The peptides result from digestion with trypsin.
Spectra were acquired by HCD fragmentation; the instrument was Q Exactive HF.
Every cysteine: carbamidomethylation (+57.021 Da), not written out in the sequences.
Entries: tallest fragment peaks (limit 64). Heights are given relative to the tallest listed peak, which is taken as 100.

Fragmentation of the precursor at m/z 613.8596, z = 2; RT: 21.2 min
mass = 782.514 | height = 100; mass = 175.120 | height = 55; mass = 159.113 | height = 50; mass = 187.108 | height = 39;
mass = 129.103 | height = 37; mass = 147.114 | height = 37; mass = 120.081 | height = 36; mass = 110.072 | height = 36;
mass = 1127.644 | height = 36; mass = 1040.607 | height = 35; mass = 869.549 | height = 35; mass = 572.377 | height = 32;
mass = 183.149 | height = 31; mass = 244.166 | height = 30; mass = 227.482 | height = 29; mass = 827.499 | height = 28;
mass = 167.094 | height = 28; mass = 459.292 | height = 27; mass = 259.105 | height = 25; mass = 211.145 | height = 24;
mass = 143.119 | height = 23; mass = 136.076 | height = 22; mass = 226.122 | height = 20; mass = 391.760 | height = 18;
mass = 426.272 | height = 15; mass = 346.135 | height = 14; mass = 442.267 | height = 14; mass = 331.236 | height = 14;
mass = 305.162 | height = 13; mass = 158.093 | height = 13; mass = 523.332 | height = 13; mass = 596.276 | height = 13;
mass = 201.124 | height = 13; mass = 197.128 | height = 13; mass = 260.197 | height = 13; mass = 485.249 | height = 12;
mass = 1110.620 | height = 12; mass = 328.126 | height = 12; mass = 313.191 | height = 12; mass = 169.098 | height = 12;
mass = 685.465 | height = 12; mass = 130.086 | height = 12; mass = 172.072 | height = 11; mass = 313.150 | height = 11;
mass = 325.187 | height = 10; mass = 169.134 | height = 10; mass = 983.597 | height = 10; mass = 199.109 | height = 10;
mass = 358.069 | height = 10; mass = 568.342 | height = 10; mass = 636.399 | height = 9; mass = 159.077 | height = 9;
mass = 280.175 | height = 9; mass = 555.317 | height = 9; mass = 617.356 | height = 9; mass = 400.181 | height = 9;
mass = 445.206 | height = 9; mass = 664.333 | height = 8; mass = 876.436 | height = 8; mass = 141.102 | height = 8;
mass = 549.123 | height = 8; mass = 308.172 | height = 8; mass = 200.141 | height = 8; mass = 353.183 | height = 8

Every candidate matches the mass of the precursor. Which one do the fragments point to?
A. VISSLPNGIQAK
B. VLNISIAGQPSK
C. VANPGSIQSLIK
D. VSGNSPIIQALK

D, peptide VSGNSPIIQALK.

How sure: high
Annotation: y1-H2O (129.103), y1-NH3 (130.086), y1 (147.114), a2 (159.113), b2-H2O (169.098), internal GN (172.072), internal PI-CO (183.149), b2 (187.108), internal PI (211.145), b3-H2O (226.122), internal SGN (259.105), y2 (260.197), internal IQA (313.191), y3 (331.236), internal SGNS (346.135), y7++ (391.760), y8-H2O++ (426.272), y4-NH3 (442.267), b5 (445.206), y4 (459.292), y11-H2O++ (555.317), y5 (572.377), y6 (685.465), y7 (782.514), y8 (869.549), y9 (983.597), y10 (1040.607), y11-NH3 (1110.620), y11 (1127.644)